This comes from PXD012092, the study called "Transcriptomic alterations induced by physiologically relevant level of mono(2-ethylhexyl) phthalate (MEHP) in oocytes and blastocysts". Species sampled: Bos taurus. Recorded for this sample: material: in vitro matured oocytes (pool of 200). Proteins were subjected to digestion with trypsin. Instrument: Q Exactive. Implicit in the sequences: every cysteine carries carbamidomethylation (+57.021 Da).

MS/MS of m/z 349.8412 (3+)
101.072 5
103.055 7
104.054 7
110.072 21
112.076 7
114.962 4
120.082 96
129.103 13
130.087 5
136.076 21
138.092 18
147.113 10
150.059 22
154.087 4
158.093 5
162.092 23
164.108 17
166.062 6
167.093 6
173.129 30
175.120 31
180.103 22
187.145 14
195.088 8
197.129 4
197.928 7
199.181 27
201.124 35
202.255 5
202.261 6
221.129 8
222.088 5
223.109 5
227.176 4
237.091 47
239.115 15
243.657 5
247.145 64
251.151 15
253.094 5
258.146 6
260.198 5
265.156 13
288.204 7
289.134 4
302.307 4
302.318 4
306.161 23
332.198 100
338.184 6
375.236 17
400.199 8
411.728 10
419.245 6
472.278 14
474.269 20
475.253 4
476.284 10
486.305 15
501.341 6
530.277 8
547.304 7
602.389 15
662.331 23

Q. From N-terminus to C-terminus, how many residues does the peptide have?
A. 8 amino acid residues.

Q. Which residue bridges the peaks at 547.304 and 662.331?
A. gap=115.027; residue=aspartate (D); residue mass=115.027

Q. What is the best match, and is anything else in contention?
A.
* FTHDQIMR (99%)

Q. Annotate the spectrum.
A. Q immonium at 101.072 | M immonium at 104.054 | H immonium at 110.072 | F immonium at 120.082 | y1-NH3+ at 158.093 | y1+ at 175.120 | a2+ at 221.129 | y2-NH3+ at 289.134 | y2+ at 306.161 | y6++ at 400.199 | y3+ at 419.245 | y4-NH3+ at 530.277 | y4+ at 547.304 | y5+ at 662.331

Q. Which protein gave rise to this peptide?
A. Akirin-2 (AKIRIN2, A8YXY8), residues 185 to 192; it is shared, with other genes numbering 1.